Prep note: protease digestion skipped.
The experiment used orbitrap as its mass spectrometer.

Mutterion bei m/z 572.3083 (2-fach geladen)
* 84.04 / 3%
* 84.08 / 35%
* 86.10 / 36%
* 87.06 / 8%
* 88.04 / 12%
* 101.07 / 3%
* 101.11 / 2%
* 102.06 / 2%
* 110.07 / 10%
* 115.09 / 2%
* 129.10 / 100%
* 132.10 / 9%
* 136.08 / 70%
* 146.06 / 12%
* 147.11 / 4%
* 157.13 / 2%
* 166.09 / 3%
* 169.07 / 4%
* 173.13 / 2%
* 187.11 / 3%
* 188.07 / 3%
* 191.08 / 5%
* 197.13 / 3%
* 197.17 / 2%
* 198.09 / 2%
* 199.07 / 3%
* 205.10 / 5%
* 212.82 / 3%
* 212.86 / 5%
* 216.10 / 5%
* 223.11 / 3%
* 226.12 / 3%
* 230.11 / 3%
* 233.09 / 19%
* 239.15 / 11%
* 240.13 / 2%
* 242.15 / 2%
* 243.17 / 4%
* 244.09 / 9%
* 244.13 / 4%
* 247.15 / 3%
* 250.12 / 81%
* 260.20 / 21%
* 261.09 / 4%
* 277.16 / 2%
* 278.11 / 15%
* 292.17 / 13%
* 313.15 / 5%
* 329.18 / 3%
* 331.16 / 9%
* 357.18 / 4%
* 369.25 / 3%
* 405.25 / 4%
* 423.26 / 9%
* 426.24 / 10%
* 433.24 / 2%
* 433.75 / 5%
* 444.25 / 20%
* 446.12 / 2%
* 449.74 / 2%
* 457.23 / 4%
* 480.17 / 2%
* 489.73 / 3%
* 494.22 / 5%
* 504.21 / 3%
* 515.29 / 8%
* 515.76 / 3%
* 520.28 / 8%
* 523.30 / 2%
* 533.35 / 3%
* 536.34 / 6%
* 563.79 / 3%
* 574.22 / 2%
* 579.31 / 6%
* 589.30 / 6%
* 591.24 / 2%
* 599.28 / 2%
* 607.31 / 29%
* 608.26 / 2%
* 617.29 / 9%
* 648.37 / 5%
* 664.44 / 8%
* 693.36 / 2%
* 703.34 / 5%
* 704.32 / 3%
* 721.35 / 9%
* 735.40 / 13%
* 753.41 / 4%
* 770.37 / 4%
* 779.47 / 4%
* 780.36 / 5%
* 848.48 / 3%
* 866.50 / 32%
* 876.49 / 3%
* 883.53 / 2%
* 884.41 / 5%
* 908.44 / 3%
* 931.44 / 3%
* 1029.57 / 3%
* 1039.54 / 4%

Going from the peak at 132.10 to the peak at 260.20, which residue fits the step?
A gap of 128.10 fits lysine (K), residue mass 128.09.

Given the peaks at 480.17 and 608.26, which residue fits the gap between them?
Here the gap is 128.09, a match for lysine (K) with its residue mass of 128.09.

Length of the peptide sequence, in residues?
It has 9 residues.

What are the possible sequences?
NYSDKLYKL
Reliability: very strong

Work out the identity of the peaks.
132.10 y(1) | 260.20 y(2) | 423.26 y(3) | 536.34 y(4) | 664.44 y(5) | 779.47 y(6) | 866.50 y(7) | 433.75 y(7)^2 | 1029.57 y(8) | 515.29 y(8)^2 | 278.11 b(2) | 480.17 b(4) | 608.26 b(5) | 721.35 b(6) | 884.41 b(7) | 243.17 y(2)-NH3 | 405.25 y(3)-H2O | 848.48 y(7)-H2O | 261.09 b(2)-NH3 | 591.24 b(5)-NH3 | 703.34 b(6)-H2O | 704.32 b(6)-NH3 | 87.06 a(1) | 250.12 a(2) | 563.79 parent-NH3^2 | 244.13 internal DK | 277.16 internal LY | 292.17 internal YK | 313.15 internal SDK-H2O | 331.16 internal SDK | 444.25 internal SDKL | 494.22 internal YSDK | 520.28 internal DKLY | 533.35 internal KLYK | 84.08 imm. K-NH3 | 86.10 imm. L/I | 88.04 imm. D | 101.11 imm. K | 136.08 imm. Y

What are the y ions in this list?
y1, y2, y3, y4, y5, y6, y7 and y8.

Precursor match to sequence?
Compared with the calculated m/z (572.3059), the error amounts to +4.3 ppm.

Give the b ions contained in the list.
b2, b4, b5, b6 and b7.